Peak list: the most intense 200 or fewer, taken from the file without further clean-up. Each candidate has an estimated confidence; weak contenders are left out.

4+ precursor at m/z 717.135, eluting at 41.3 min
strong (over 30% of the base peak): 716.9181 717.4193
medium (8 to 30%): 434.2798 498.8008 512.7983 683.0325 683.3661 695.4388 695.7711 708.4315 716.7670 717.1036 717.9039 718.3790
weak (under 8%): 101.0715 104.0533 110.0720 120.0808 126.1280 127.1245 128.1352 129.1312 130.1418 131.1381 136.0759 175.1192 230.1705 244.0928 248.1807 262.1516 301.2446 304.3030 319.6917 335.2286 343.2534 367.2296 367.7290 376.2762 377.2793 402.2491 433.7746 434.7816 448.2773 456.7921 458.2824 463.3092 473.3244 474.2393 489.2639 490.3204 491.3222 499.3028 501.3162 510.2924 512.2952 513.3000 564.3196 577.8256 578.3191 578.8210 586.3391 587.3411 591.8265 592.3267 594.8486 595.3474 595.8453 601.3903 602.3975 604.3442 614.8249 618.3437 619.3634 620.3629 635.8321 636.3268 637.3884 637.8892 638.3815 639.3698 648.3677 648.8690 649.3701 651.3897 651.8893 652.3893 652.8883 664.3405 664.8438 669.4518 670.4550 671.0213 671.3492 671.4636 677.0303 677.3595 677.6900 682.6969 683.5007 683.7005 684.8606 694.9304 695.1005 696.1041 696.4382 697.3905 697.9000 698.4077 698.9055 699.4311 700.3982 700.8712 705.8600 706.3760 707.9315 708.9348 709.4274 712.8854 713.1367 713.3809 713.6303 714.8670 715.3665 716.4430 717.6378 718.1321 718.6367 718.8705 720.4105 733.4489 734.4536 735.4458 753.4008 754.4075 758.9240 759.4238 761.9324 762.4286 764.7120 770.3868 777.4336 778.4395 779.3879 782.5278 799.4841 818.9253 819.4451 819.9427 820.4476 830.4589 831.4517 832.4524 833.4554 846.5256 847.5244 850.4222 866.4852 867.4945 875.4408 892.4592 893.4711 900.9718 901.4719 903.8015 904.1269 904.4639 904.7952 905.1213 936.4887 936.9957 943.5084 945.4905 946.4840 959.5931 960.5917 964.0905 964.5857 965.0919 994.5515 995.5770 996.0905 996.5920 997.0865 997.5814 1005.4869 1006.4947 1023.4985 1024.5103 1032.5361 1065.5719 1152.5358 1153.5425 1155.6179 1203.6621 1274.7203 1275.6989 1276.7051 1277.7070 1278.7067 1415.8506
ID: (tmt)-K(tmt)SEESYLVQDYAQLDHVQVR
ID confidence: 99%
Competing matches: none close
Modifications: a TMT 6/10/11-plex tag on the N-terminus and a TMT 6/10/11-plex tag on K1; Molecular formula: C121[13C]8H203N31[15N]2O40; Calculated monoisotopic mass: 2864.5074 Da; Explained intensity: 16%; Backbone bonds with an ion: 14 of 19; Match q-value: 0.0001; Precursor neutral mass: 2864.511 Da
Peaks accounted for: y1+ at 175.1192, y3+ at 402.2491, y4+ at 501.3162, y5+ at 638.3815, y5++ at 319.6917, y6+ at 753.4008, y7+ at 866.4852, y8+ at 994.5515, y9+ at 1065.5719, y10++ at 614.8249, b5++ at 510.2924, b6++ at 591.8265, b7++ at 648.3677, b8++ at 697.9000, b9++ at 761.9324, b10++ at 819.4451, b11++ at 900.9718, b12++ at 936.4887, y8-NH3++ at 489.2639, y17-NH3++ at 1023.4985, b7-H2O++ at 639.3698, b11-NH3++ at 892.4592, p-NH3++++ at 712.8854, immonium Q at 101.0715, immonium H at 110.0720, immonium Y at 136.0759, cleaved tag at 230.1705, tag reporter at 126.1280, tag reporter at 127.1245, tag reporter at 128.1352, tag reporter at 129.1312, tag reporter at 130.1418, tag reporter at 131.1381, b6++ isotope at 592.3267, b7++ isotope at 648.8690, b7++ 2nd isotope at 649.3701, b8++ isotope at 698.4077, b8++ 2nd isotope at 698.9055, p-NH3++++ isotope at 713.1367, p-NH3++++ 2nd isotope at 713.3809, p-NH3++++ 3rd isotope at 713.6303, y6+ isotope at 754.4075, b9++ isotope at 762.4286, b10++ isotope at 819.9427, b10++ 2nd isotope at 820.4476, y7+ isotope at 867.4945, b11++ isotope at 901.4719, b12++ isotope at 936.9957

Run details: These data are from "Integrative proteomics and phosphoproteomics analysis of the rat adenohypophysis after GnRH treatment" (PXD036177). Species sampled: Rattus norvegicus. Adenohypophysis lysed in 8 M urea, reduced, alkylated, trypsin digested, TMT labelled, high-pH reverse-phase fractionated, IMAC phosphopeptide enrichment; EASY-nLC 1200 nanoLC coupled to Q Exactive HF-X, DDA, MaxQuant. Sample conditions: material: adenohypophysis; multiplexed conditions: negative control and GnRH (gonadorelin) treated. Proteins were digested with trypsin. Method used for fragmentation: HCD.